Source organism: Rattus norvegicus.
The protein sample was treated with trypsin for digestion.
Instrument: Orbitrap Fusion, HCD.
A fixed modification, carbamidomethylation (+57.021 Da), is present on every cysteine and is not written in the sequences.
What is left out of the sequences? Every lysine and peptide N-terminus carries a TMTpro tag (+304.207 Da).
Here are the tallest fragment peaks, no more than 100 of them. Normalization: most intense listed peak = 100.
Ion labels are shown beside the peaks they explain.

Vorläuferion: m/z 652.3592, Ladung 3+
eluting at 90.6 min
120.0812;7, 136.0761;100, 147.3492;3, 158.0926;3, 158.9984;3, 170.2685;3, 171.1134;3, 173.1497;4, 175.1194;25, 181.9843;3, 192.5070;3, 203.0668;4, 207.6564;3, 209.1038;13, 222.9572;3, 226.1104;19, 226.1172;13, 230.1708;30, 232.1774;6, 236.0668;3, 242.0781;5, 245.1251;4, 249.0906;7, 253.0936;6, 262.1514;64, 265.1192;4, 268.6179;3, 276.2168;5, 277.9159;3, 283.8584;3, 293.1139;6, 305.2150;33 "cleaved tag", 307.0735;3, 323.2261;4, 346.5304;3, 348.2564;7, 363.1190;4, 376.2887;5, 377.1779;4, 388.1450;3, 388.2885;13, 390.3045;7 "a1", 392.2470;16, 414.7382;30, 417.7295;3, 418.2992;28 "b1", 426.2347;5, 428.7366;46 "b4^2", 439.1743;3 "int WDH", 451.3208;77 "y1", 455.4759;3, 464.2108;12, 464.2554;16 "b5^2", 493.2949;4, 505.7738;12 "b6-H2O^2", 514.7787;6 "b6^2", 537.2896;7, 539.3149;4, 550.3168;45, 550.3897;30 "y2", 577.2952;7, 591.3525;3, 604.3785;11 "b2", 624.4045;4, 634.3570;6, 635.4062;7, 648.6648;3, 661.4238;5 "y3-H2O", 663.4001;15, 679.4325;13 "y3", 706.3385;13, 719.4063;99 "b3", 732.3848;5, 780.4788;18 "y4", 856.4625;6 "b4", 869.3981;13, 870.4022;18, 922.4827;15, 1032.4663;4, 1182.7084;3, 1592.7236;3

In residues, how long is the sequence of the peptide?
A total of 11 residues.

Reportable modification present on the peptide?
Yes - oxidation on M7.

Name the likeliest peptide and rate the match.
1) LWDHATM[Oxidation]TEVK (very high, 99%)

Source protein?
Serine-threonine kinase receptor-associated protein (Strap, Q5XIG8), residues 168 to 178.

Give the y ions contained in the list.
y1, y2, y3 and y4.

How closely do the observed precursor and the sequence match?
Theory gives m/z 652.3566; the error is then +4.0 ppm.

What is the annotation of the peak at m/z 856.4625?
m/z 856.4625 is labelled b4, which refers to the first 4 residues (LWDH), charge 1+.